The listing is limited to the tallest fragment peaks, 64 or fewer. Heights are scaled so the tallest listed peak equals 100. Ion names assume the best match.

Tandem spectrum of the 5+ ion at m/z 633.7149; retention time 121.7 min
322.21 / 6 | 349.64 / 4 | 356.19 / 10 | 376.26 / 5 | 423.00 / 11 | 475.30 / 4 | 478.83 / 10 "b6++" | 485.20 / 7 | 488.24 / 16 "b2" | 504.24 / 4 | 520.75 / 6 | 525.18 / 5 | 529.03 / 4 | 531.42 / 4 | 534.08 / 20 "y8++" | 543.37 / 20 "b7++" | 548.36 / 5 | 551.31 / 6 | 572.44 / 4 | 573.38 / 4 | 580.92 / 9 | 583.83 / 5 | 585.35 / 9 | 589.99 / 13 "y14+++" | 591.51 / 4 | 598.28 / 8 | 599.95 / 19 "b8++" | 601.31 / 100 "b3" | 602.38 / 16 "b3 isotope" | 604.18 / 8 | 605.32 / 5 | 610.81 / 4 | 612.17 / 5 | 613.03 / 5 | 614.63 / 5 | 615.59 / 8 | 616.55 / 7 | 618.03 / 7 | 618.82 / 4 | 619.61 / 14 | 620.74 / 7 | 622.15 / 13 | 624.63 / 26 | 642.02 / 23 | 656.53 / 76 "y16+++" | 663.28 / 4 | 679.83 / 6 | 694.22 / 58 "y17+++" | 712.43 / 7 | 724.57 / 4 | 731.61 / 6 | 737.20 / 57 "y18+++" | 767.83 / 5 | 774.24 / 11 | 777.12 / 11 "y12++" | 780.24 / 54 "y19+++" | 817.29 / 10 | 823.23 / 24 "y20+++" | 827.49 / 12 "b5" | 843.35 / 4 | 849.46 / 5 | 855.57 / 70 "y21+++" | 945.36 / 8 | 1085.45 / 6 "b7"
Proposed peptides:
  (+229.16)-EEIPEEELAEDVEEIDHAERELRR: 0.99
Modifications: a TMT 6/10/11-plex tag on the N-terminus | Chemical formula: C130[13C]4H215N36[15N]O51 | Calculated monoisotopic mass: 3163.5472 Da | Error: -2.9 ppm | Matched intensity: 63% | Precursor neutral mass: 3163.538 Da

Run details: Sample source (organism): Mus musculus. Experimental condition: strain: C57BL/6J background; material: hippocampus; time: postnatal day 20; extract: total proteome (phospho-enrichment flow-through), high-pH reversed-phase fraction; tmt mix: 5 control and 5 Ndr1/2 double knockout hippocampi; fraction: high-pH fraction 4. The enzyme used for digestion was trypsin. Tandem mass spectra were obtained on Orbitrap Eclipse by means of CID fragmentation. Fragment tolerance: 0.5 m/z.